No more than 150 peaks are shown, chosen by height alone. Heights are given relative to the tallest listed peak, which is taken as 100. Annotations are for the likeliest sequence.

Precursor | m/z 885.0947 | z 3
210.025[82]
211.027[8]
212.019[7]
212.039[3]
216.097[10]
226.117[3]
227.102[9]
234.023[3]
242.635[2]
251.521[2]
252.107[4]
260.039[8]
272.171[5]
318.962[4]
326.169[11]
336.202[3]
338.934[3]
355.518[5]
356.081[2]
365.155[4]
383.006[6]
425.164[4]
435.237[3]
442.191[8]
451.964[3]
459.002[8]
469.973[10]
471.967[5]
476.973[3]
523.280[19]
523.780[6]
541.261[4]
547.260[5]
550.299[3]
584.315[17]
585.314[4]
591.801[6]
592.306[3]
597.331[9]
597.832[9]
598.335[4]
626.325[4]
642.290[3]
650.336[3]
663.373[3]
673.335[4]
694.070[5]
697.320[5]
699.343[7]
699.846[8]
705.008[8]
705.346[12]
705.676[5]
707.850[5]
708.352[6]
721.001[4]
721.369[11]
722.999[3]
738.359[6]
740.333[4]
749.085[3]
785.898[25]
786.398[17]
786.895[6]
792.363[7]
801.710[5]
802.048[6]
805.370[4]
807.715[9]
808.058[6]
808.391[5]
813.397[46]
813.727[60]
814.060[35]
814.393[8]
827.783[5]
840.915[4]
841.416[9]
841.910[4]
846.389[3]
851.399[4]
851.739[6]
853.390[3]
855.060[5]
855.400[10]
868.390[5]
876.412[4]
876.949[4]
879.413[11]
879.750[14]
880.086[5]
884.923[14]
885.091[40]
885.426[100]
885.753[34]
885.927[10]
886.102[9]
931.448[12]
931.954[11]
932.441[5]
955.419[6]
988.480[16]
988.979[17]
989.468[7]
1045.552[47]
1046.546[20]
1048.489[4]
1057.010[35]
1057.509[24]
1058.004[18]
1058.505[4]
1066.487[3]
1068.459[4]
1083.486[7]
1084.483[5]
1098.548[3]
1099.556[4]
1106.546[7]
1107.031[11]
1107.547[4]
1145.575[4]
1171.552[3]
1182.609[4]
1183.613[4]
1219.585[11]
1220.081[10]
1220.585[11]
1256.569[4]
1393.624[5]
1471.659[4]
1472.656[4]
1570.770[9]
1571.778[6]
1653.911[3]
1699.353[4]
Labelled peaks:
885.426: precursor(3+) M+1
813.727: y20(3+) M+1
1045.552: y9
813.397: y20(3+)
885.091: precursor(3+)
1057.010: y17(2+)
814.060: y20(3+) M+2
885.753: precursor(3+) M+2
785.898: y13(2+)
1057.509: y17(2+) M+1
1046.546: y9 M+1
523.280: y9(2+)
1058.004: y17(2+) M+2
584.315: y5
786.398: y13(2+) M+1
988.979: y16(2+) M+1
988.480: y16(2+)
879.750: precursor-NH3(3+) M+1
931.448: y15(2+)
1219.585: y20(2+)
1220.585: y20(2+) M+2
931.954: y15(2+) M+1
326.169: int. PEV
879.413: precursor-NH3(3+)
721.369: y6
216.097: b2
1220.081: y20(2+) M+1
1570.770: y13
841.416: y14-NH3(2+)
814.393: y20(3+) M+3
442.191: b4
792.363: b7
1083.486: b9
1106.546: y18(2+)
786.895: y13(2+) M+2
1571.778: y13 M+1
523.780: y9(2+) M+1
591.801: y10(2+)
955.419: b8
1084.483: b9 M+1
880.086: precursor-NH3(3+) M+2
272.171: y2
840.915: y14-H2O(2+)
841.910: y14-NH3(2+) M+1
1182.609: y10
1183.613: y10 M+1
1471.659: b12
673.335: y11(2+)
585.314: y5 M+1
1058.505: y17(2+) M+3
425.164: b4-NH3
740.333: int. PEVHNY
1472.656: b12 M+1
1048.489: y17-NH3(2+)
541.261: b5
853.390: b14(2+)
592.306: y10(2+) M+1
435.237: int. IHPS
Ranked matches:
  TNPEVHNYQPQYHPNIHPSQPR (99%)
Mods: none
Error: +1.5 ppm
Cleavages seen: 14 of 21
Source protein: Band 4.1-like protein 4B (EPB41L4B, Q9H329)
Residues: 440-461
Taxon: Homo sapiens
Neutral mass: 2652.262 Da

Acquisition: The study's record names Homo sapiens and Mus musculus. Proteolysis: trypsin. MS/MS acquired on Q Exactive.